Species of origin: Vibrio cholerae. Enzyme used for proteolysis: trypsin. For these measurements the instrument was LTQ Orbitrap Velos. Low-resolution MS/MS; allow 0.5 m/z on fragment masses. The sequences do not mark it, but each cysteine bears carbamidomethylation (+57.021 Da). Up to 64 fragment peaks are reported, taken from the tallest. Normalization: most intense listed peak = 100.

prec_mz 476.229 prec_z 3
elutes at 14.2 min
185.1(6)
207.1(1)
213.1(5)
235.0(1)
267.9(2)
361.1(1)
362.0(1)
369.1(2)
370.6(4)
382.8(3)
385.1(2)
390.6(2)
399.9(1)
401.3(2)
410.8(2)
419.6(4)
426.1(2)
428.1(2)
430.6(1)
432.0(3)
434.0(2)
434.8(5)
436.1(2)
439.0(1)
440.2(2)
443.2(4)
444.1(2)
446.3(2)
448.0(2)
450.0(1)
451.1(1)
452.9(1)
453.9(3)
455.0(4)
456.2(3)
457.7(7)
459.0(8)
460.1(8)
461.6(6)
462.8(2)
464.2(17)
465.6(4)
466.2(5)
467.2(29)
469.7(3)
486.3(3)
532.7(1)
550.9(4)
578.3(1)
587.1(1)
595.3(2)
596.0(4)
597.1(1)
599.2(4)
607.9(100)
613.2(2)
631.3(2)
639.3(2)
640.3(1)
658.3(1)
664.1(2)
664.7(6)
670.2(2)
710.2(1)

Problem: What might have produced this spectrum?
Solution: VINESDM[Oxidation]HNVPR, very high, 98%

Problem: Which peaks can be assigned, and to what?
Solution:
185.1 a2
213.1 b2
385.1 y6 2+
467.2 y4-H2O
486.3 y8 2+
550.9 y9 2+
607.9 y10 2+

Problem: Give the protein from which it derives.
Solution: DNA-binding transcriptional regulator BolA (bolA, Q9KPS0), residues 21 to 32.